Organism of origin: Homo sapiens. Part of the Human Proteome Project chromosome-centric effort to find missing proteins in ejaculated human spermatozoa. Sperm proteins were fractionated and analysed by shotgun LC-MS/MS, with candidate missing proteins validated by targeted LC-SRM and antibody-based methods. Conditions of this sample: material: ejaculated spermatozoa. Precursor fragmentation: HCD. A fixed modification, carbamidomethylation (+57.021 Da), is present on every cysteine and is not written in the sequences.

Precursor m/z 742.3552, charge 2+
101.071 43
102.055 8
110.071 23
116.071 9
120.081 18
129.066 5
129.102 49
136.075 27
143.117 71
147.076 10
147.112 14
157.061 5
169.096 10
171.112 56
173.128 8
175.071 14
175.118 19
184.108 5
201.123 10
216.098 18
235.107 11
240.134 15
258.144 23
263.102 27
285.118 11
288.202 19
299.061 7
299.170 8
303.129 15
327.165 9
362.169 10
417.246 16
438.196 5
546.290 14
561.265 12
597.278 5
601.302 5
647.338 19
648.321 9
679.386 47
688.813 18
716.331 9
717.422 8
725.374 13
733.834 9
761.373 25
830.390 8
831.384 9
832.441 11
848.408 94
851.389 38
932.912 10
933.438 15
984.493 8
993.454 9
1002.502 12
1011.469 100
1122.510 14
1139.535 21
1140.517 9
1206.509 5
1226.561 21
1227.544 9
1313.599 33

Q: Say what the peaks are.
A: y2 (288.202), y3 (417.246), y4 (546.290), y5 (647.338), y6 (761.373), y7 (848.408), y8 (1011.469), y9 (1139.535), y10 (1226.561), y11 (1313.599), b2 (171.112), b3 (258.144), y7-H2O (830.390), y7-NH3 (831.384), y8-H2O (993.454), y9-NH3 (1122.510), y9-H2O^2 (561.265), b3-H2O (240.134), b4-H2O (327.165), a2 (143.117), parent-NH3^2 (733.834), int. SS-CO (147.076), int. SS-H2O (157.061), int. IS-CO (173.128), int. SS (175.071), int. IS (201.123), int. SQ (216.098), int. SSQ-H2O (285.118), int. SSQ (303.129), imm(Q) (101.071), imm(E) (102.055), imm(Y) (136.075)

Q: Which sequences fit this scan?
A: GISSQYSNTEERL
Probability: 0.99